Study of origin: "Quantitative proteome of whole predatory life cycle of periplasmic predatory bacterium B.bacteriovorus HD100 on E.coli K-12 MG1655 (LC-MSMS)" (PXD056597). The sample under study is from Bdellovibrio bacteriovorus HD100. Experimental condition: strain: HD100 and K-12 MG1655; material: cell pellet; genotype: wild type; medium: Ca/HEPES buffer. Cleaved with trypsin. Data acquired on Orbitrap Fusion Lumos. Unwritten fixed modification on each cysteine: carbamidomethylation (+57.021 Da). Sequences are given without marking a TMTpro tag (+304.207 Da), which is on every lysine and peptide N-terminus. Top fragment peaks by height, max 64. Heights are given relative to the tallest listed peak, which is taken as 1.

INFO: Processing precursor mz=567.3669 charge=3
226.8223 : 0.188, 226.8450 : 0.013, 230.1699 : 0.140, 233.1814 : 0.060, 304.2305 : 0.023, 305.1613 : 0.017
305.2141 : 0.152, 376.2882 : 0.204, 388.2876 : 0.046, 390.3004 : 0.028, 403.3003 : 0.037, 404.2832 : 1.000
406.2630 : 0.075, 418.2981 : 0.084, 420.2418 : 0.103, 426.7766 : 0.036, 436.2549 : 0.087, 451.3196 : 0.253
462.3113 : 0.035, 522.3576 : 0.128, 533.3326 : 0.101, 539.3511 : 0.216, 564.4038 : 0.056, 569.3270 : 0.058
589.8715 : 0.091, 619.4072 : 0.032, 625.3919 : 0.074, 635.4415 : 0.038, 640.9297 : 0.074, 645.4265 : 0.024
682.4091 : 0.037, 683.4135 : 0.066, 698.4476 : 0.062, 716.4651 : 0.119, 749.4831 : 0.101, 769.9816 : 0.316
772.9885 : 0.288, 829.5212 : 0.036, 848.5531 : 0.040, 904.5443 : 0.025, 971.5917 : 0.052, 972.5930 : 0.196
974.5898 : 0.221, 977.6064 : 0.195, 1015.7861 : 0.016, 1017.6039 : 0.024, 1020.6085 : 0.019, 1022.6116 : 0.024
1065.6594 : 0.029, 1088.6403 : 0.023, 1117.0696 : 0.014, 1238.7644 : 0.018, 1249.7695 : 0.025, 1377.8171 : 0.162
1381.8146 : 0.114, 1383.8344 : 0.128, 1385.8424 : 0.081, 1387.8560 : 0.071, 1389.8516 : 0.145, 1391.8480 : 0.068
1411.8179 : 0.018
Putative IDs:
1. DKVNLAK [likely]
2. DKVNIAK [unlikely]
Mass alone cannot separate the I and L versions.
Observed mass: 1699.079 Da
Fragment ions, taking the likeliest candidate: intact tag at 305.2141 | b1 at 420.2418 | b2++ at 426.7766 | y1 at 451.3196 | y2 at 522.3576 | b4++ at 533.3326 | b5++ at 589.8715 | b6++ at 625.3919 | y3 at 635.4415 | y6++ at 640.9297 | y4 at 749.4831 | y5 at 848.5531 | b4 at 1065.6594 | b6 at 1249.7695